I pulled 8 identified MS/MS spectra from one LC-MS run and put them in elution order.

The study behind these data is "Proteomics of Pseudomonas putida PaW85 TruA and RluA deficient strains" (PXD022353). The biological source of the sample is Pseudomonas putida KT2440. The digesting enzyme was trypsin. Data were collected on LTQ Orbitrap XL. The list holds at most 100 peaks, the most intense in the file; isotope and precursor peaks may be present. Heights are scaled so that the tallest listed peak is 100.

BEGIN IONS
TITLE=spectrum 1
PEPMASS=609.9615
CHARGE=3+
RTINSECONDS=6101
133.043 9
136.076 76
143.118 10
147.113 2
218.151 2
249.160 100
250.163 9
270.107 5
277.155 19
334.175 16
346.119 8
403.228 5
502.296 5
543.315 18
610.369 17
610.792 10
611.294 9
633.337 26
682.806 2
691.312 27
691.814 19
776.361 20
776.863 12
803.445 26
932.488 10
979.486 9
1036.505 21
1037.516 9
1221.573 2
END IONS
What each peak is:
* 147.113 = y1
* 218.151 = y2
* 543.315 = y5
* 979.486 = y9
* 1036.505 = y10
* 1221.573 = y12
* 691.312 = y13^2
* 776.361 = y15^2
* 277.155 = b2
* 334.175 = b3
* 682.806 = b13-H2O^2
* 249.160 = a2
* 346.119 = int C[+57.0215]GQ
* 133.043 = immonium C(cam)
* 136.076 = immonium Y
* 250.163 = a2 isotope
* 691.814 = y13^2 isotope
* 776.863 = y15^2 isotope
* 1037.516 = y10 isotope
Best match: YIGIC[+57.0215]GQGPSDHPDLAK (0.99)
Probably co-isolated: ASEEGIMVVER, charge 2, m/z 610.30; its peaks: y3 403.228, y4 502.296, y5 633.337, y7 803.445, y8 932.488

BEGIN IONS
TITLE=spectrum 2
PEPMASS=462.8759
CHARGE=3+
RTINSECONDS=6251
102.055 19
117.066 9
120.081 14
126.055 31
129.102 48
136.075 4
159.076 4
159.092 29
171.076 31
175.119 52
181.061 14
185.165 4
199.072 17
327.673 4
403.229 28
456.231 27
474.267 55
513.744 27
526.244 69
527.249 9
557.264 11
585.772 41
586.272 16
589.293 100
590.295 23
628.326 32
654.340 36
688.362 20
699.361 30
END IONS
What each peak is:
* 175.119 = y1
* 526.244 = y4
* 654.340 = y5
* 327.673 = y5^2
* 456.231 = y7^2
* 513.744 = y8^2
* 557.264 = y9^2
* 585.772 = y10^2
* 199.072 = b2-H2O
* 102.055 = a1
* 136.075 = immonium Y
* 159.092 = immonium W
* 527.249 = y4 isotope
* 586.272 = y10^2 isotope
Best match: ESGSDAWKGYMR (0.99)
Probably co-isolated: KELQEAVDALDR, charge 3, m/z 462.91; its peaks: y3 403.229, y4 474.267, y5 589.293, b5 628.326, y6 688.362

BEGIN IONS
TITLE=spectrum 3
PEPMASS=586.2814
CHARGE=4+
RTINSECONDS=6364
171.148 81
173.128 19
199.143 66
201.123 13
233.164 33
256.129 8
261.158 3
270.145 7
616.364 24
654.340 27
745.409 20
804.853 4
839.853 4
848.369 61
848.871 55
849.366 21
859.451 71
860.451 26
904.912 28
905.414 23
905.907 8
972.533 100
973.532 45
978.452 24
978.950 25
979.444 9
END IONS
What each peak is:
* 654.340 = y5
* 804.853 = y13^2
* 848.369 = y14^2
* 904.912 = y15^2
* 978.452 = y16^2
* 201.123 = b2
* 839.853 = y14-NH3^2
* 270.145 = b3-H2O
* 173.128 = a2
* 848.871 = y14^2 isotope
* 849.366 = y14^2 2nd isotope
* 905.414 = y15^2 isotope
* 978.950 = y16^2 isotope
* 979.444 = y16^2 2nd isotope
Best match: LSSVFLSSTNHEEEQPC[+57.0215]HLK (0.90)
Probably co-isolated: VVINEGVELAK, charge 2, m/z 585.84; its peaks: b2 199.143, y6 616.364, y7 745.409, y8 859.451, y9 972.533

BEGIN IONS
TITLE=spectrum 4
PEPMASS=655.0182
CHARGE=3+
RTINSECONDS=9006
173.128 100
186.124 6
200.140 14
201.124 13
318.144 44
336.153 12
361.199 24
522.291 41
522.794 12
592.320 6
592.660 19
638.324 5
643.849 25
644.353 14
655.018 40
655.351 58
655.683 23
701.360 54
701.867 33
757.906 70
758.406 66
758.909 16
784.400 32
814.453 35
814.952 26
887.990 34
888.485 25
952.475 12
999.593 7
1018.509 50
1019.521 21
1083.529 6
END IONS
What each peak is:
* 361.199 = y2
* 522.291 = y8^2
* 643.849 = y10^2
* 701.360 = y11^2
* 757.906 = y12^2
* 814.453 = y13^2
* 887.990 = y14^2
* 592.320 = y14^3
* 336.153 = b3
* 318.144 = b3-H2O
* 655.018 = parent^3
* 522.794 = y8^2 isotope
* 644.353 = y10^2 isotope
* 655.351 = parent^3 isotope
* 655.683 = parent^3 2nd isotope
* 701.867 = y11^2 isotope
* 758.406 = y12^2 isotope
* 758.909 = y12^2 2nd isotope
* 814.952 = y13^2 isotope
* 888.485 = y14^2 isotope
Best match: STFLIDKDGVLRQEWR (0.90)

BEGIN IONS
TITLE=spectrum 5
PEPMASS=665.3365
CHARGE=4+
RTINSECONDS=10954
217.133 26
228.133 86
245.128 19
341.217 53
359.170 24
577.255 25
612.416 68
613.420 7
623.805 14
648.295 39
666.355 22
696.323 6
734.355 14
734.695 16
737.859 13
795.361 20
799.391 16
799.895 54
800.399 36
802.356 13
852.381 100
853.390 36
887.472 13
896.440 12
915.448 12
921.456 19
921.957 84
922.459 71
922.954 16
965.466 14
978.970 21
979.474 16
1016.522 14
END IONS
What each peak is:
* 612.416 = y5
* 887.472 = y7
* 1016.522 = y8
* 623.805 = y10^2
* 737.859 = y12^2
* 802.356 = b6
* 613.420 = y5 isotope
Best match: MQYEHLLVAVDLTEEC[+57.0215]DPVIKR (0.90)

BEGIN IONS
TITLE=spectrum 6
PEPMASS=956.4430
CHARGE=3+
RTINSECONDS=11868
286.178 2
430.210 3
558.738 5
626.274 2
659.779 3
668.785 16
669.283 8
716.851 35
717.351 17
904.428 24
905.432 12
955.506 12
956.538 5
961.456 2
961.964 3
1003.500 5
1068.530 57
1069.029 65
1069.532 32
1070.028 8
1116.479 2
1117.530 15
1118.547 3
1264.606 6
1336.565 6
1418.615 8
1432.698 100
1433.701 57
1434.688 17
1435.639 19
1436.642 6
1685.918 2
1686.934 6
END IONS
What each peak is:
* 904.428 = y7
* 1003.500 = y8
* 1117.530 = y9
* 1264.606 = y10
* 1432.698 = y12
* 716.851 = y12^2
* 1116.479 = b10
* 558.738 = b10^2
* 1336.565 = b12
* 668.785 = b12^2
* 1435.639 = b13
* 659.779 = b12-H2O^2
* 1418.615 = b13-NH3
* 430.210 = int PAFN
* 669.283 = b12^2 isotope
* 717.351 = y12^2 isotope
* 905.432 = y7 isotope
* 1433.701 = y12 isotope
* 1436.642 = b13 isotope
Best match: QM[+15.9949]LDHAAEFGYGVPAFNVNNLEQMR (0.90)

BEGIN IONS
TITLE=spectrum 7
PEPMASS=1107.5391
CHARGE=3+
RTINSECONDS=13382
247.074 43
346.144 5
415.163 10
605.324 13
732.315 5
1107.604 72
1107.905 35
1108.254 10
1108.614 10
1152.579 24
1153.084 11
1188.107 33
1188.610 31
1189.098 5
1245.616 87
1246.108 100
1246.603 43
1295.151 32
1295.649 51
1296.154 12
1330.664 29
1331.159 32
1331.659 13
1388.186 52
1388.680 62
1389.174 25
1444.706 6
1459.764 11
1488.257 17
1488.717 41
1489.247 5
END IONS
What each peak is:
* 605.324 = y7
* 1459.764 = y15
* 1152.579 = y23^2
* 1188.107 = y24^2
* 1245.616 = y25^2
* 1295.151 = y26^2
* 1330.664 = y27^2
* 1388.186 = y28^2
* 1444.706 = y29^2
* 1488.257 = y30^2
* 247.074 = b2
* 346.144 = b3
* 732.315 = b7
* 415.163 = b4-H2O
* 1153.084 = y23^2 isotope
* 1188.610 = y24^2 isotope
* 1246.108 = y25^2 isotope
* 1246.603 = y25^2 2nd isotope
* 1295.649 = y26^2 isotope
* 1296.154 = y26^2 2nd isotope
* 1331.159 = y27^2 isotope
* 1331.659 = y27^2 2nd isotope
* 1388.680 = y28^2 isotope
* 1389.174 = y28^2 2nd isotope
Best match: MDVSLDAVDATDDSEALINEKLAEAVGSGGTVK (0.90)

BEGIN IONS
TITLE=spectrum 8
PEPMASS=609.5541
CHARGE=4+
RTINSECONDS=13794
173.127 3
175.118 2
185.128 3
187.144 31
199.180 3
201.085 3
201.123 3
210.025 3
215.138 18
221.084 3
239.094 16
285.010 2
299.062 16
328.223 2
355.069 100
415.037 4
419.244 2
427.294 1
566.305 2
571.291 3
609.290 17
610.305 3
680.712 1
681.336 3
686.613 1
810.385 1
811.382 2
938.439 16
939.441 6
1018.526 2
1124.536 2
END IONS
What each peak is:
* 175.118 = y1
* 419.244 = y3
* 566.305 = y4
* 681.336 = y5
* 810.385 = y6
* 938.439 = y8
* 1124.536 = y10
* 571.291 = b6
* 939.441 = y8 isotope
Best match: SRQGAAQAAEELVSVGAEDFMLR (0.90)